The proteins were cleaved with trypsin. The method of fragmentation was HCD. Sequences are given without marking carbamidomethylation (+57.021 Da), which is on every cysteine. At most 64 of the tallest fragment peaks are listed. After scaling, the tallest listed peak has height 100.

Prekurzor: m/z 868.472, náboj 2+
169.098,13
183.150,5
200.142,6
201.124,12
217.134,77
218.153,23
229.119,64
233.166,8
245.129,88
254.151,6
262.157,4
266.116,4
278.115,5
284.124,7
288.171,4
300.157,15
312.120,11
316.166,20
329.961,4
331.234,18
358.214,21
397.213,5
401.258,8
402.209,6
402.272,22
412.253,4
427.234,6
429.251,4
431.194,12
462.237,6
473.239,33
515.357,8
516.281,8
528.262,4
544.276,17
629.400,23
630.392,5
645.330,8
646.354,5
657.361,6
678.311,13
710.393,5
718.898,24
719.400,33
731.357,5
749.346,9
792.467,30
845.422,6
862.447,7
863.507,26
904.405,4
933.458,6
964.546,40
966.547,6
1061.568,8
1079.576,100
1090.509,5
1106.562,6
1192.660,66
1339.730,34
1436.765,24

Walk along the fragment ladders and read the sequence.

From precursor m/z 868.472 and charge 2+, the neutral mass comes to 1734.929 Da.

y ladder, read from the C-terminal end, beginning with water plus a proton (19.018):
y2 218.153: +199.135 = a mass that would fit A + K
y3 331.234: +113.081 = L/I
y4 402.272: +71.038 = A
y5 515.357: +113.085 = L/I
y6 629.400: +114.043 = N
y7 792.467: +163.067 = Y
y8 863.507: +71.040 = A
y9 964.546: +101.039 = T
y10 1079.576: +115.030 = D
y11 1192.660: +113.084 = L/I
y12 1339.730: +147.070 = F
y13 1436.765: +97.035 = P
Difference between MH+ and the last y ion: 299.17 = a mass that would fit L/I + W

Stepping through the b ions from the N-terminus, beginning from a proton (1.007):
b2 229.119: +228.112 = a mass that would fit D + L/I, or E + V, or M + P
b3 300.157: +71.038 = A
b4 397.213: +97.056 = P
b5 544.276: +147.063 = F
b6 657.361: +113.085 = L/I

These steps get as far as (228.112 Da)APFLDTAYNLAL(199.135 Da), leaving the gaps open. L = Leu or Ile.

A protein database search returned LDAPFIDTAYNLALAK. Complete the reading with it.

228.112 = LD (calculated 228.111)
199.135 = AK (calculated 199.132)
Total: 1734.919 Da calculated, 1734.929 Da from the precursor.

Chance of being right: 99%
Matched peaks: 218.153 = y2, 331.234 = y3, 402.272 = y4, 515.357 = y5, 629.400 = y6, 792.467 = y7, 863.507 = y8, 964.546 = y9, 1079.576 = y10, 1192.660 = y11, 1339.730 = y12, 1436.765 = y13, 718.898 = y13 2+, 229.119 = b2, 300.157 = b3, 397.213 = b4, 544.276 = b5, 657.361 = b6, 200.142 = y2-H2O, 1061.568 = y10-H2O, 710.393 = y13-NH3 2+, 201.124 = a2, 516.281 = a5, 169.098 = int. AP, 217.134 = int. PF-CO, 245.129 = int. PF, 278.115 = int. YN, 284.124 = int. DAP, 316.166 = int. APF, 358.214 = int. PFI, 429.251 = int. APFI, 431.194 = int. DAPF, 462.237 = int. AYNL, 473.239 = int. PFID, 645.330 = int. PFIDTA, 719.400 = y13 2+ 13C